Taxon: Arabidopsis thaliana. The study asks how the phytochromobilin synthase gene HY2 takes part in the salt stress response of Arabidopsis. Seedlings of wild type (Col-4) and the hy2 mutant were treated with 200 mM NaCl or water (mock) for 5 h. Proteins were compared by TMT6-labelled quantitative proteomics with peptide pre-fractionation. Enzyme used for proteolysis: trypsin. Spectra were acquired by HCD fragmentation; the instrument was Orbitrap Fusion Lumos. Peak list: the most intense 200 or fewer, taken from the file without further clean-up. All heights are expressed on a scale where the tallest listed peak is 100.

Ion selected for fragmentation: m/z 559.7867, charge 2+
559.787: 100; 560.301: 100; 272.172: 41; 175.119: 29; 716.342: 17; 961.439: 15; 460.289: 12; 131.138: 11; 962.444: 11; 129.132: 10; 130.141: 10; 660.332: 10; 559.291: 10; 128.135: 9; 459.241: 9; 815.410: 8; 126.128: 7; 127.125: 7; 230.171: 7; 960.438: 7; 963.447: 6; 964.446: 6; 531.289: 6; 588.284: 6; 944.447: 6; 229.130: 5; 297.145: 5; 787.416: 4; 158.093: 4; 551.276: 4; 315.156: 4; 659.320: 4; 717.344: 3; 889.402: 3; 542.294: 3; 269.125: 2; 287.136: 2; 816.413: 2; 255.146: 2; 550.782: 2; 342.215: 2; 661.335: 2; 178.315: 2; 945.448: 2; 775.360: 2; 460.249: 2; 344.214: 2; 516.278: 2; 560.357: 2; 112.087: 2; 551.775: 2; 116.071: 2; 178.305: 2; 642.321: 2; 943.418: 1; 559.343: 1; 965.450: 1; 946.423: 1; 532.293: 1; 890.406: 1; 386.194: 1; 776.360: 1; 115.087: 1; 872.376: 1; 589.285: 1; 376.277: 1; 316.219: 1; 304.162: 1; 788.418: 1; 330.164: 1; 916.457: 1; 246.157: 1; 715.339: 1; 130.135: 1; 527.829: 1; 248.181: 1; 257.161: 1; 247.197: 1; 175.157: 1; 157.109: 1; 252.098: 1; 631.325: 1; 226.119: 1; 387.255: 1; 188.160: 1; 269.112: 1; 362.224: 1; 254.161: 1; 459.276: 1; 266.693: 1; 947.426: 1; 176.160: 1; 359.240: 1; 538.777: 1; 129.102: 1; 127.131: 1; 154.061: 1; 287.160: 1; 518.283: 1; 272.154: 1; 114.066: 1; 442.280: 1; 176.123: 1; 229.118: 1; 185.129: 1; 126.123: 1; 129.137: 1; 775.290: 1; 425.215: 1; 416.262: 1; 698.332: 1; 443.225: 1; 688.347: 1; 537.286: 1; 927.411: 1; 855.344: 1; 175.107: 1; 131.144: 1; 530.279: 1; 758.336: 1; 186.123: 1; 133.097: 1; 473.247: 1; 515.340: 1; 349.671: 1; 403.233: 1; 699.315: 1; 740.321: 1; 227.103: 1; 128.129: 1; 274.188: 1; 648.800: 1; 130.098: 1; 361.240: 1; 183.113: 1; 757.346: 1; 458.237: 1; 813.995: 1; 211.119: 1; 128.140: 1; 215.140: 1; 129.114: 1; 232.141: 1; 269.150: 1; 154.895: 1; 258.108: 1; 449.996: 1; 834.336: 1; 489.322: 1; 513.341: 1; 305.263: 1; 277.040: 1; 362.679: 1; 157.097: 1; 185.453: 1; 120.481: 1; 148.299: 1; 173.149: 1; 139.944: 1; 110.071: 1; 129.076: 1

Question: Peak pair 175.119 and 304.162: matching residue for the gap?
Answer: Between the peaks lies a gap of 129.043, matching glutamate (E), for which the residue mass is 129.043.

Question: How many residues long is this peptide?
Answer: Length: 8 residues.

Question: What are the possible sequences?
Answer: (tmt)-NDEAGVER
Certainty: 99%
Close rivals: n/a

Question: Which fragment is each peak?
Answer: 112.087 immonium R-NH3; 126.123 reporter ion; 126.128 reporter ion; 127.125 reporter ion; 127.131 reporter ion; 128.129 reporter ion; 128.135 reporter ion; 128.140 reporter ion; 129.102 internal-GV-CO; 129.114 immonium R; 129.132 reporter ion; 129.137 reporter ion; 130.135 reporter ion; 130.141 reporter ion; 131.138 reporter ion; 131.144 reporter ion; 157.097 internal-GV; 157.109 y1-H2O; 158.093 y1-NH3; 175.119 y1; 176.123 y1 13C; 229.118 internal-VE; 230.171 whole tag; 258.108 internal-EAG; 287.136 y2-NH3; 304.162 y2; 316.219 a1; 344.214 b1; 403.233 y3; 443.225 y4-NH3; 459.241 b2; 460.249 b2 13C; 531.289 y5; 532.293 y5 13C; 550.782 precursor-H2O 2+; 551.276 precursor-NH3 2+; 551.775 precursor-NH3 2+ 13C; 559.787 precursor 2+; 588.284 b3; 589.285 b3 13C; 631.325 a4; 642.321 y6-H2O; 659.320 b4; 660.332 y6; 661.335 y6 13C; 688.347 a5; 698.332 b5-H2O; 699.315 b5-NH3; 716.342 b5; 717.344 b5 13C; 757.346 y7-H2O; 758.336 y7-NH3; 775.360 y7; 776.360 y7 13C; 787.416 a6; 788.418 a6 13C; 815.410 b6; 816.413 b6 13C; 916.457 a7; 944.447 b7; 945.448 b7 13C